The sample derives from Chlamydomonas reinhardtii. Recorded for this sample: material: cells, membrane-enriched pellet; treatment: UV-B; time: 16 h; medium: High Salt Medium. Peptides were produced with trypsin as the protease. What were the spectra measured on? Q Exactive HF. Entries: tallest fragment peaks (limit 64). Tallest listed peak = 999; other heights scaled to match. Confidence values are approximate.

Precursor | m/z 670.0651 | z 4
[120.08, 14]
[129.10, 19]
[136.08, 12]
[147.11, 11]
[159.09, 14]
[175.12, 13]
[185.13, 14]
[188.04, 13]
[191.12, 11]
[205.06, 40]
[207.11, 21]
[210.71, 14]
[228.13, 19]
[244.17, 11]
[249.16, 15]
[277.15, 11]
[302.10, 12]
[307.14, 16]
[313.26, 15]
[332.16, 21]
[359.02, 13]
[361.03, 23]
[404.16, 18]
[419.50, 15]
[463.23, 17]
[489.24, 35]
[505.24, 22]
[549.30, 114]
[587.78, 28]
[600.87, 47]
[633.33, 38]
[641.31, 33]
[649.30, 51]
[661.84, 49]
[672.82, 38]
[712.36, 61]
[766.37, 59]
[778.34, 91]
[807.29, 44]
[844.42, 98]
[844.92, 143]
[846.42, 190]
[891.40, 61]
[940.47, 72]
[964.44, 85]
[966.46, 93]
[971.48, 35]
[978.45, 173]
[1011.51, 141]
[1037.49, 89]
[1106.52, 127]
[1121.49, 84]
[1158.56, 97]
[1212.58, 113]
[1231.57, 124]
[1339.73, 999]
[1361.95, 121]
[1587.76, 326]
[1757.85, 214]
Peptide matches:
* TGAM[Oxidation]NSGDGIAVGWLGHASFKDQEGR, 90%
Mods: oxidation on M4; Explained intensity: 26%; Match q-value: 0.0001; Protein: Photosystem II CP47 reaction center protein (psbB, P37255); Protein positions: 327-352; Protein's organism: Chlamydomonas reinhardtii; Measured neutral mass: 2676.231 Da
Explained peaks: 120.08 Imm-F, 159.09 Imm-W, 175.12 y1, 228.13 internal-AVG, 489.24 y4, 587.78 y10++, 807.29 b9, 891.40 b19-NH3++, 964.44 b20-H2O++, 966.46 y8, 1037.49 y9, 1231.57 y11, 1587.76 y14, 1757.85 y16